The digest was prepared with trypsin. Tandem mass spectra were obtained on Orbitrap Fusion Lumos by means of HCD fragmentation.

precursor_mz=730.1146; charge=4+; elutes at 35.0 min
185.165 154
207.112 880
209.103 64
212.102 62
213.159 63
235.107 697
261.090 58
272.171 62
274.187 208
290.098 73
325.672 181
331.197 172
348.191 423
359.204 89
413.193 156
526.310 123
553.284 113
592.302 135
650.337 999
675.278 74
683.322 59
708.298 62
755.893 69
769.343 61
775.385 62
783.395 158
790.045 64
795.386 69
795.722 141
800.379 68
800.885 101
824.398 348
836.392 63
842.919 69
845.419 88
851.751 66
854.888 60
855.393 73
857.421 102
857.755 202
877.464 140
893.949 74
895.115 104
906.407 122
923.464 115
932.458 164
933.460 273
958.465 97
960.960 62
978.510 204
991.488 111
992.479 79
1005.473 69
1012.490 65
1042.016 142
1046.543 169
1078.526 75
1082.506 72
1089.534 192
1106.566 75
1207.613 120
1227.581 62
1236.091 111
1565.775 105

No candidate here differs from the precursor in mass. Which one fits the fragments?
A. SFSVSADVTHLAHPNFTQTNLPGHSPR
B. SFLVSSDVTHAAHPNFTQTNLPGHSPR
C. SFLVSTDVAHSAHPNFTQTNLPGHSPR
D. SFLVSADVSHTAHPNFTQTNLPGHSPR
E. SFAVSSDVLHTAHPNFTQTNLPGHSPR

B
Count of matched b and y ions: 13 for A, 20 for B, 18 for C, 18 for D and 13 for E.

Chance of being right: 99%
Peaks accounted for:
* 185.165 = internal LV-CO
* 207.112 = a2+
* 209.103 = internal HA
* 212.102 = internal PN
* 213.159 = internal LV
* 235.107 = b2+
* 272.171 = y2+
* 290.098 = internal SSD
* 325.672 = y6++
* 348.191 = b3+
* 359.204 = y3+
* 553.284 = y5+
* 650.337 = y6+
* 783.395 = y14++
* 795.386 = y22+++
* 795.722 = y22+++ isotope
* 824.398 = y23+++
* 842.919 = y15-H2O++
* 857.421 = y24+++
* 857.755 = y24+++ isotope
* 877.464 = y8+
* 895.115 = y25+++
* 978.510 = y9+
* 991.488 = y18++
* 1042.016 = y19++
* 1089.534 = y10-NH3+
* 1106.566 = y10+
* 1207.613 = y11+
* 1227.581 = y23-NH3++
* 1236.091 = y23++
* 1565.775 = y14+